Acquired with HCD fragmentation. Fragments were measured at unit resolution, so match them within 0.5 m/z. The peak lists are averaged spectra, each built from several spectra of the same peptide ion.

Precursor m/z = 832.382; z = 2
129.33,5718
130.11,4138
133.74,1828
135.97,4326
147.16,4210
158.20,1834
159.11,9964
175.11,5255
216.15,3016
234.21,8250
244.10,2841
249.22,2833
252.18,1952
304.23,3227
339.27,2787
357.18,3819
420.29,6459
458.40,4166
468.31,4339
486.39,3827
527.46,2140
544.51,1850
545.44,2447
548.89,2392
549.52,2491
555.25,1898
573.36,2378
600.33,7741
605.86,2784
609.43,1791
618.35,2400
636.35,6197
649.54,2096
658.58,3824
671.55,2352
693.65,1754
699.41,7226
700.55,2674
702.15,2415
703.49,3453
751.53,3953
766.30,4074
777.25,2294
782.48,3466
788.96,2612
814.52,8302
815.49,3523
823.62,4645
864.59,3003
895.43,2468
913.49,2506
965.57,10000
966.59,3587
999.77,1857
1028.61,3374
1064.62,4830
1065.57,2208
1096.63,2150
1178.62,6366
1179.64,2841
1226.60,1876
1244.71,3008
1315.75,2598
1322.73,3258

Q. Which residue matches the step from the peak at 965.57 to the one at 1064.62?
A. The match is valine (V): gap 99.05, residue mass 99.07.

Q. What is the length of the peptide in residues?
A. The peptide is 15 residues long.

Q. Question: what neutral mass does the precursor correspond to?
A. Multiplying (m/z − 1.00728) by 2 gives a neutral mass of 1662.749 Da.

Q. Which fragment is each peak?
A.
420.29,y3
636.35,y5
751.53,y6
864.59,y7
965.57,y8
1064.62,y9
1178.62,y10
1315.75,y11
658.58,y11 2+
702.15,y12 2+
788.96,y14 2+
175.11,b2
486.39,b5
600.33,b6
699.41,b7
913.49,b9
1028.61,b10
1244.71,b12
618.35,y5-H2O
649.54,y11-H2O 2+
244.10,b3-H2O
468.31,b5-H2O
895.43,b9-H2O
1226.60,b12-H2O
147.16,y1 or a2
234.21,y2 or a3
549.52,y4 or b11-H2O 2+
823.62,precursor-H2O 2+
159.11,imm(W)
700.55,b7 iso1
966.59,y8 iso1
1065.57,y9 iso1
1179.64,y10 iso1

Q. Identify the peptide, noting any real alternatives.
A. SSSSHNVTIDSEWSK
Probability: 99%

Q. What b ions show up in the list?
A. b2, b5, b6, b7, b9, b10 and b12.

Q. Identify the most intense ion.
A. The peak at m/z 965.57 is the ion y8, which here means the last 8 residues (TIDSEWSK), charge 1+.

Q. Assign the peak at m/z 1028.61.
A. For m/z 1028.61, the assignment is b10: the first 10 residues (SSSSHNVTID), charge 1+.